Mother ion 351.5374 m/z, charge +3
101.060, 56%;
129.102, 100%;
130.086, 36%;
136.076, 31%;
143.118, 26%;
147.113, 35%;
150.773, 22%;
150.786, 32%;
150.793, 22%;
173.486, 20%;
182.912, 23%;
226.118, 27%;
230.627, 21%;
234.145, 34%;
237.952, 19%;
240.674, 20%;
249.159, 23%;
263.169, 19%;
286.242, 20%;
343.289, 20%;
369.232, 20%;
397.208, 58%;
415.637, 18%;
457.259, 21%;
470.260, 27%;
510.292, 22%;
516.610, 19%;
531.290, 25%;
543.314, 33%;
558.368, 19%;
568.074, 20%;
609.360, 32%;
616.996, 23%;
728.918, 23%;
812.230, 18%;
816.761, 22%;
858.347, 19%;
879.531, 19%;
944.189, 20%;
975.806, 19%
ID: LSDKVIYSK
Estimated confidence: very high
Competing matches: none found
PTMs: none | Elemental formula: C48H81N11O15 | Calculated monoisotopic mass: 1051.5914 Da | Mass error: -0.9 ppm | From protein: 20 kDa chaperonin, chloroplastic (CHLRE_08g358562v5, A0A2K3DG79) | Position in protein: 81-89
Matched peaks: {"y1-H2O": 129.10, "y1-NH3": 130.09, "imm Y": 136.08, "y1": 147.11, "y2": 234.15, "y6^2": 369.23, "y3": 397.21, "y8^2": 470.26, "y4": 510.29, "b5": 543.31, "y5": 609.36}

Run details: Sampled organism(s): Chlamydomonas reinhardtii. Sample conditions: material: soluble secretome of mating gametes; extract: SDS-PAGE gel slice, tryptic digest. Protein cleavage by trypsin. Instrument = Orbitrap Fusion.